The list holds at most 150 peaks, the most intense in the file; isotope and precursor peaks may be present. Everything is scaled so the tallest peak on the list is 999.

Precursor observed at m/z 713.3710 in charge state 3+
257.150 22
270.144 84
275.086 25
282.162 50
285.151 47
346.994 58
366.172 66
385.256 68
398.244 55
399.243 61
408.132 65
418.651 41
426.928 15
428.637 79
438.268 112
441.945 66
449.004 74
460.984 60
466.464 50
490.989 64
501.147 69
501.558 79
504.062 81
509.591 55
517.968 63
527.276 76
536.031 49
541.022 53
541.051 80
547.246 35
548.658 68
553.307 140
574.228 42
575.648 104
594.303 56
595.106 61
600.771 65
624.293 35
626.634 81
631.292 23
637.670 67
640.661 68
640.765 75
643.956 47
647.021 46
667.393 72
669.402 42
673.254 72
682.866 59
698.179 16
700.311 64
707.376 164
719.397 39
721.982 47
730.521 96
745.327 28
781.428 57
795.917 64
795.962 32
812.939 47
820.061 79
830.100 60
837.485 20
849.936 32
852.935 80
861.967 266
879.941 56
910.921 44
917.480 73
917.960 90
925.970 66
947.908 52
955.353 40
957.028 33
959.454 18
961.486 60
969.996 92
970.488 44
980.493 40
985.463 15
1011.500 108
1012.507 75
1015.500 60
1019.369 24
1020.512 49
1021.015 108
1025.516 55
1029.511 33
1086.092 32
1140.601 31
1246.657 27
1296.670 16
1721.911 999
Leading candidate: VTSEPASGLTALTEDLDYKK
Certainty: 90%
Chemical formula: C93H152N22O35 | Calculated monoisotopic mass: 2137.0790 Da | Precursor mass error: +5.7 ppm | Cleavages seen: 7 of 19 | From protein: NuoE, NADH dehydrogenase I, E subunit (nuoE, Q57DU7) | Location: 189-208 | Observed mass: 2137.091 Da | Order taken from the database: V1-S3, A6-L9, T10-L12, T13-L16, Y18-K20
Peak annotations:
ion	m/z
b3-H2O	270.144
y3	438.268
y4	553.307
precursor-H2O+++	707.376
y15++	812.939
y16-NH3++	852.935
y17++	925.970
y8	1011.500
y8 M+1	1012.507
y11	1296.670
y16	1721.911

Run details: Species sampled: Brucella abortus. Proteins were cut into peptides with trypsin. MS instrument: timsTOF Pro.